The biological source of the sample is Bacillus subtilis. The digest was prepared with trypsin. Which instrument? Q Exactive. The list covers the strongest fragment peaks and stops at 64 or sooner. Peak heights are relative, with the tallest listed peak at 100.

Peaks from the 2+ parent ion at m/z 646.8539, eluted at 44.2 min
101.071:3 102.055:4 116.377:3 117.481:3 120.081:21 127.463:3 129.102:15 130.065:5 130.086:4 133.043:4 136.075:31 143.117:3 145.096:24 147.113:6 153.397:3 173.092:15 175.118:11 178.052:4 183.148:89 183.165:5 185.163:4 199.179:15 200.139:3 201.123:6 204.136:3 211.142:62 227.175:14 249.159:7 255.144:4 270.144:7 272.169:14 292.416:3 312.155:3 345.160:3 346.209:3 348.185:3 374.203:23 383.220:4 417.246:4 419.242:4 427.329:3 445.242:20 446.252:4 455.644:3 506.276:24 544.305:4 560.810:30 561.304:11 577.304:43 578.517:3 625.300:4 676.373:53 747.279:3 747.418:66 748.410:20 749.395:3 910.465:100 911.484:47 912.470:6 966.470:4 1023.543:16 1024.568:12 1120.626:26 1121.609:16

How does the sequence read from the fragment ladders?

The precursor is at m/z 646.8539, its charge is 2+, and its neutral mass is 1291.693 Da.

y ions: C-terminus first, starting mass water plus a proton (19.018):
y1 175.118: +156.100 = R
y2 272.169: +97.051 = P
y3 419.242: +147.073 = F
y4 506.276: +87.034 = S
y5 577.304: +71.028 = A
y6 676.373: +99.069 = V
y7 747.418: +71.045 = A
y8 910.465: +163.047 = Y
y9 1023.543: +113.078 = L/I
From the last y ion to the intact peptide (MH+): 269.16 = a stretch that the mass alone does not identify

b ladder, starting at 1.007 for a proton, read from the N-terminus:
b2 173.092: +172.085 = a gap that may be A + T (this step gives no order)
b3 270.144: +97.052 = P

Combined: [172.085]PLYAVASFPR. These steps give only the mass of each gap. I and L are not distinguished.

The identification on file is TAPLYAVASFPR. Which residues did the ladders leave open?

- TA: calculated 172.085, observed 172.085
The whole peptide comes to 1291.692 Da, against 1291.693 measured.

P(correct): 0.99
What each peak is:
mz,ion
175.12,y1+ +R
272.17,y2+ +P
419.24,y3+ +F
506.28,y4+ +S
577.30,y5+ +A
676.37,y6+ +V
747.42,y7+ +A
910.47,y8+ +Y
1023.54,y9+ +L
1120.63,y10+ +P
560.81,y10++
173.09,b2+ +TA
270.14,b3+ +P
255.14,y2-NH3+
145.10,a2+
183.15,internal-PL-CO
211.14,internal-PL
374.20,internal-PLY
445.24,internal-APLY
120.08,immonium F
136.08,immonium Y